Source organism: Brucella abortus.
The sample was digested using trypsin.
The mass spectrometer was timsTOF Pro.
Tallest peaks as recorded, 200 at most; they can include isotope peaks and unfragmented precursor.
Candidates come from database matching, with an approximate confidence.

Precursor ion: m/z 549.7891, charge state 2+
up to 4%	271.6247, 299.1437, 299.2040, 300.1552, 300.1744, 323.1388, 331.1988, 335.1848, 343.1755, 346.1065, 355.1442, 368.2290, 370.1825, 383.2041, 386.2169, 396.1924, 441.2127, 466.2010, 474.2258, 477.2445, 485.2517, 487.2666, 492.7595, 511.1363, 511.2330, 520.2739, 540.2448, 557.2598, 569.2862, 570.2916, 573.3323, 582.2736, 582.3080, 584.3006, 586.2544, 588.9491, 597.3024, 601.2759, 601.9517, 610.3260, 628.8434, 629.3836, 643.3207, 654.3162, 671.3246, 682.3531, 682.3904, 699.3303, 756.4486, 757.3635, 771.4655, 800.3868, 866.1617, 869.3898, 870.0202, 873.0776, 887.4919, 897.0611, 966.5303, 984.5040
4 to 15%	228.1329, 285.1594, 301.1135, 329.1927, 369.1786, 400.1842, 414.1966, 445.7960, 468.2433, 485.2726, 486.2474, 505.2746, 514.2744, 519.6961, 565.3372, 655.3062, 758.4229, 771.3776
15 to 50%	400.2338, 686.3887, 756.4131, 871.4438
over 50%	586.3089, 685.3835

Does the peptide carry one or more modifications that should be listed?
No.

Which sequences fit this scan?
* GGIDAVWAPGR - near certain, 99%

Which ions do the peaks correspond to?
329.19: y3 | 400.23: y4 | 586.31: y5 | 685.38: y6 | 756.41: y7 | 871.44: y8 | 492.76: y9^2 | 228.13: b3 | 414.20: b5 | 383.20: y4-NH3 | 569.29: y5-NH3 | 966.53: y9-H2O | 396.19: b5-H2O | 300.16: IDA internal | 570.29: y5-NH3 iso1 | 686.39: y6 iso1